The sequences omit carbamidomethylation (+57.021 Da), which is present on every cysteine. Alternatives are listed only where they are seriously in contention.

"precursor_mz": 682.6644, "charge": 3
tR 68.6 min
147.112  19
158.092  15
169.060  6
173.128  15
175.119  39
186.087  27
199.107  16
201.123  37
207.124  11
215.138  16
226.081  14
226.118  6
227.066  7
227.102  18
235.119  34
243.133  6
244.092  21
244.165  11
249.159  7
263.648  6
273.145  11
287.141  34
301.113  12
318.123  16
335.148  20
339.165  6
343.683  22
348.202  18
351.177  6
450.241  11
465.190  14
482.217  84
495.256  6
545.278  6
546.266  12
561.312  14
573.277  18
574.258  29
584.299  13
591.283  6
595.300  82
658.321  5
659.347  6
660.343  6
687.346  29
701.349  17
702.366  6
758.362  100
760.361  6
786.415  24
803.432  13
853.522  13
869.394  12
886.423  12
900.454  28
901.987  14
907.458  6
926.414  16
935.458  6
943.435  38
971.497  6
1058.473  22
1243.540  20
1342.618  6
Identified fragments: 158.092 y1-17 | 175.119 y1 | 186.087 int(NA) | 207.124 int(PH-28) | 226.081 b2-18 | 227.066 b2-17 | 235.119 int(PH) | 244.092 b2 | 287.141 b5-18^2 | 301.113 int(NAD) | 318.123 y2-17 | 335.148 y2 | 339.165 b3-18 | 343.683 b6-18^2 | 348.202 int(LPH) | 450.241 b8-18^2 | 465.190 y3-17 | 482.217 y3 | 561.312 int(PHLVN) | 573.277 b5-18 | 574.258 b5-17 | 591.283 b5 | 595.300 y4 | 687.346 b6-17 | 758.362 y5 | 786.415 b7-17 | 803.432 b7 | 869.394 y6-17 | 886.423 y6 | 900.454 b8-17 | 926.414 y7-17 | 943.435 y7 | 971.497 b9-17 | 1058.473 y8 | 1243.540 y10 | 1342.618 y11
Suggested sequence: QDLPHLVNADGQYLFCR
Probability correct: 0.99
Other contenders: none
PTMs: only the fixed ones; Molecular formula: C90H136N26O27S; Mass error: -3.7 ppm; Backbone bonds with an ion: 12 of 16; Protein: Monoglyceride lipase (MGLL, Q99685); Protein's organism: Homo sapiens; Neutral mass: 2044.971 Da; Residues whose order the peaks leave open: Q1-D2, L3-H5, N8-A9

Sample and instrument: Sample origin: Homo sapiens. Recorded for this sample: clinical group: rheumatoid arthritis; material: CD56+ NK cells; treatment: tocilizumab; time: 4 months; method: LC-MS/MS Q Exactive. These are HCD spectra.